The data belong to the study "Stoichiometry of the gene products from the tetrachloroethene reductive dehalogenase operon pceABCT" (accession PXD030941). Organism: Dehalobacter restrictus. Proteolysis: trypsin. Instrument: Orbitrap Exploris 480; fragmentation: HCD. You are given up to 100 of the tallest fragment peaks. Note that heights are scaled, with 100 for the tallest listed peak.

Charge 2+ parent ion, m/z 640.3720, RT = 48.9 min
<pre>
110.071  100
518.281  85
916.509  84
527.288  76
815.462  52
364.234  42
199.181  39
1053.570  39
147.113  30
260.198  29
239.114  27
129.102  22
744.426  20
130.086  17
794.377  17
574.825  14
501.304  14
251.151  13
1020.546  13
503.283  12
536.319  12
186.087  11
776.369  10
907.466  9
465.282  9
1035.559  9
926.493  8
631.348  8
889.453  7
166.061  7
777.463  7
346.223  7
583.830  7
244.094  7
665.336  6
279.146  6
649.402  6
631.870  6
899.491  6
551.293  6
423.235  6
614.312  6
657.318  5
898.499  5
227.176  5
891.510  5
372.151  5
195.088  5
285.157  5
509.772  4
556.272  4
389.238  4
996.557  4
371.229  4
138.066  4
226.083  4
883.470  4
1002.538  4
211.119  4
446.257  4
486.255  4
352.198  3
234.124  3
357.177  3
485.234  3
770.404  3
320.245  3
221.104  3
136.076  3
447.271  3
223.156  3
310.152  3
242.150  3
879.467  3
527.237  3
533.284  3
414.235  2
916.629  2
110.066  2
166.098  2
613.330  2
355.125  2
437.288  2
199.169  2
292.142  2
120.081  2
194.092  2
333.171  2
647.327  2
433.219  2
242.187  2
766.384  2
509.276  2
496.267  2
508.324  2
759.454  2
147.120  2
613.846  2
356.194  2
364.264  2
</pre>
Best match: IIHTALQNELK [high, 99%]
Chemical formula: C57H98N16O17 | Calculated mass: 1278.7296 Da | Precursor error: -0.1 ppm | Matched intensity: 81% | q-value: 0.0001 | Protein match: RNA-binding protein KhpB (khpB, A0A857DMK8) | Species: Dehalobacter restrictus | Residues the ladder does not order: none
Peak annotations: 110.071 is H immonium, 129.102 is y1-H2O, 130.086 is y1-NH3, 147.113 is y1, 199.181 is a2, 211.119 is internal HT-CO, 221.104 is internal HT-H2O, 223.156 is internal IH-CO, 226.083 is internal NE-H2O, 227.176 is b2, 239.114 is internal HT, 242.150 is internal LQ, 242.187 is y2-H2O, 244.094 is internal NE, 251.151 is internal IH, 260.198 is y2, 292.142 is internal HTA-H2O, 310.152 is internal HTA, 346.223 is b3-H2O, 352.198 is internal IHT, 356.194 is internal LQN, 357.177 is internal NEL, 364.234 is b3, 371.229 is y3-H2O, 372.151 is internal QNE, 389.238 is y3, 414.235 is internal TALQ, 423.235 is internal IHTA, 437.288 is a4, 446.257 is b8++, 447.271 is b4-H2O, 465.282 is b4, 485.234 is internal LQNE, 486.255 is y4-NH3, 503.283 is y4, 508.324 is a5, 518.281 is y9-H2O++, 527.288 is y9++, 536.319 is b5, 574.825 is y10-H2O++, 583.830 is y10++, 613.330 is y5-H2O, 614.312 is y5-NH3, 649.402 is b6, 744.426 is y6, 759.454 is b7-H2O, 777.463 is b7, 815.462 is y7, 891.510 is b8, 898.499 is y8-H2O, 899.491 is y8-NH3, 916.509 is y8, 1002.538 is b9-H2O, 1020.546 is b9, 1035.559 is y9-H2O, 1053.570 is y9